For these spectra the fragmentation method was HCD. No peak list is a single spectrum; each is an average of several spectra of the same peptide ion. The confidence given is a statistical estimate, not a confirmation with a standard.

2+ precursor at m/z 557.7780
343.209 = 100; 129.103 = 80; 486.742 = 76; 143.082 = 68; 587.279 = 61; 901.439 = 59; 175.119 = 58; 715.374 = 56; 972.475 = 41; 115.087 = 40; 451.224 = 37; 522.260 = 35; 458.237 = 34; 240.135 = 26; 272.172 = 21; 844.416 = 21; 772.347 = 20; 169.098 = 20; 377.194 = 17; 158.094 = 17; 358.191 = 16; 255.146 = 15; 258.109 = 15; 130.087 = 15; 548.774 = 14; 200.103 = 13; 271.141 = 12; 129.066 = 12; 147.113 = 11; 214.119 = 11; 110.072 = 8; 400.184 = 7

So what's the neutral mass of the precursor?
(m/z − 1.00728) × 2 = 1113.541 Da.

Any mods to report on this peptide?
No modification to report.

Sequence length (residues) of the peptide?
Number of residues: 11.

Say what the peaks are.
175.119 [y1 +R]; 272.172 [y2 +P]; 343.209 [y3 +A]; 458.237 [y4 +D]; 587.279 [y5 +E]; 715.374 [y6 +K]; 358.191 [y6++]; 844.416 [y7 +E]; 901.439 [y8 +G]; 451.224 [y8++]; 972.475 [y9 +A]; 486.742 [y9++]; 522.260 [y10++ +A]; 143.082 [b2 +AA]; 214.119 [b3 +A]; 271.141 [b4 +G]; 400.184 [b5 +E]; 772.347 [b8 +KED]; 158.094 [y1-NH3]; 255.146 [y2-NH3]; 115.087 [a2]; 548.774 [p-H2O++]; 129.066 [AG internal]; 169.098 [AP internal]; 200.103 [AAG internal]; 258.109 [AGE internal]

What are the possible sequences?
AAAGEKEDAPR 99%

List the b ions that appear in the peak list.
b2, b3, b4, b5 and b8.